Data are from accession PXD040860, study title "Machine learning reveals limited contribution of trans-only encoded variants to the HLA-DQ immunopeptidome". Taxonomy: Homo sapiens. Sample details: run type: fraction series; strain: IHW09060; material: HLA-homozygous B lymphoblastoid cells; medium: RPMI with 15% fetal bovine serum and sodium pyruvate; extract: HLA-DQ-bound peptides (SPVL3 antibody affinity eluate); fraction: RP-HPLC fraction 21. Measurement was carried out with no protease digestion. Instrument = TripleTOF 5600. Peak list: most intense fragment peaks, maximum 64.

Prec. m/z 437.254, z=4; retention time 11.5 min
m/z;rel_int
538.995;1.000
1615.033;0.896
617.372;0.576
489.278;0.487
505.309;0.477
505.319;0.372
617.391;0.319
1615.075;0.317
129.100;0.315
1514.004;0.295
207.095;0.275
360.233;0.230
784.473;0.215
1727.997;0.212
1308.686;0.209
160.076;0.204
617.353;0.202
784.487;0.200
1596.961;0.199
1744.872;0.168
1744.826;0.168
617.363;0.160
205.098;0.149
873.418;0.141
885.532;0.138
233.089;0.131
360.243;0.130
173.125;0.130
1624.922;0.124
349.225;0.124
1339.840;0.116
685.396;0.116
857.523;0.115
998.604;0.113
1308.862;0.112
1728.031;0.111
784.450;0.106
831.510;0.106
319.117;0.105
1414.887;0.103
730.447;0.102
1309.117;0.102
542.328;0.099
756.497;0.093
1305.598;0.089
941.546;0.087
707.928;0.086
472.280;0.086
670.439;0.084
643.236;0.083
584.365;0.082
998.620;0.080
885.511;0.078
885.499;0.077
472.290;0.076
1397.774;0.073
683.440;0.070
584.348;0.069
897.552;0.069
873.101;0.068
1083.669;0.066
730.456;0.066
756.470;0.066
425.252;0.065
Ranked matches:
1) MTVTRLVNTLKEGKR, 99%
Elemental formula: C74H136N24O22S; Theoretical neutral mass: 1744.9982 Da; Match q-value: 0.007; Source protein: Tyrosine-protein kinase JAK1 (JAK1, P23458); Residues: 1099-1113; Protein's organism: Homo sapiens; Measured neutral mass: 1744.987 Da
Peaks accounted for:
205.098  a2
233.089  b2
360.233  y3
472.280  internal TLKE
472.290  y12+++
489.278  y4
505.309  y13+++
538.995  y14+++
617.372  y5
707.928  y12++
730.456  y6
784.450  b7-NH3
831.510  y7
1596.961  y14-H2O